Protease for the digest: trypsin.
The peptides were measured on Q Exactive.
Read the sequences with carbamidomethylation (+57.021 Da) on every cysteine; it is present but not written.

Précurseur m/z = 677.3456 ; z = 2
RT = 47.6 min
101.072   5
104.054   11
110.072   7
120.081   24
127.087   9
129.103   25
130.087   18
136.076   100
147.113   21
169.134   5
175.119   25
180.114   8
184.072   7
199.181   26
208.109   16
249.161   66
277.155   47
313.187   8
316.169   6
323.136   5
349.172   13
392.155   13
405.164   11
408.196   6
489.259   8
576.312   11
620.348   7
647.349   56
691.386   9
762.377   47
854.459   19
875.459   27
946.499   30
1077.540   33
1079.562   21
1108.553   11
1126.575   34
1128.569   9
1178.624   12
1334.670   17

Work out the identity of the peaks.
175.119: y1
576.312: y6
647.349: y7
762.377: y8
875.459: y9
946.499: y10
1077.540: y11
277.155: b2
408.196: b3
249.161: a2
316.169: internal LMA
104.054: immonium M
136.076: immonium Y

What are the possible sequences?
YLMAIDAGTGSVR - 99%

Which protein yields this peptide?
Autoinducer-2 (AI-2) kinase (HMPREF9195_00524, A0AA87TFQ7, Treponema medium), residues 5 to 17.

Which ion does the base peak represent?
The ion immonium Y gives the peak at m/z 136.076; it corresponds to the immonium ion of tyrosine.

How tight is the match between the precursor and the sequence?
A theoretical m/z of 677.3452 puts the error at +0.6 ppm.